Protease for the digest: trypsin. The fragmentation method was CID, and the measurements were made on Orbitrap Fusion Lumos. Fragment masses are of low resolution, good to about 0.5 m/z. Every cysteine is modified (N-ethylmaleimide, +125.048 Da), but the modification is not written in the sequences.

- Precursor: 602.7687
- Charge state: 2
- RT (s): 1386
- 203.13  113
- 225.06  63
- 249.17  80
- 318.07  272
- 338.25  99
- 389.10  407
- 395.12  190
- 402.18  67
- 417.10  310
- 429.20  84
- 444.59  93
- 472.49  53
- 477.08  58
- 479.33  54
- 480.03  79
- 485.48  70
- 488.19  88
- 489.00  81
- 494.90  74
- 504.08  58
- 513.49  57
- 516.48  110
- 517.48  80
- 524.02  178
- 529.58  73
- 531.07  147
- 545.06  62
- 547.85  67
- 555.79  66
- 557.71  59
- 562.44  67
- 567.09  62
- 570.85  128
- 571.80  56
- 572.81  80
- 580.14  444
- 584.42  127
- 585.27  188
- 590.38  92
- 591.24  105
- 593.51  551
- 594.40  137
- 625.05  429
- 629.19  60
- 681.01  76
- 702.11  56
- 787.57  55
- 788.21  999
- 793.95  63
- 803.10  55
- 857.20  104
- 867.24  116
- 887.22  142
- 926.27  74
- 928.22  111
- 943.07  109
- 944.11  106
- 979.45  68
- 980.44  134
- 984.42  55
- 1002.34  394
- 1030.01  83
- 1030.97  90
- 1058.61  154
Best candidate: MADVYTEGYR
Conf.: secure
Modifications: none | Molecular formula: C52H77N13O18S | Monoisotopic mass: 1203.5230 Da | Error: -0.1 ppm | Explained intensity: 52% | Backbone bonds with an ion: 7 of 9 | Measured neutral mass: 1203.523 Da
Annotated peaks: y6+ at 788.21; precursor-H2O++ at 593.51; b5+ at 580.14; y5+ at 625.05; a4+ at 389.10; y8+ at 1002.34; b4+ at 417.10; b3+ at 318.07; y3+ at 395.12; y4+ at 524.02; y7+ at 887.22; b8+ at 867.24; y7++ at 444.59; y8-H2O+ at 984.42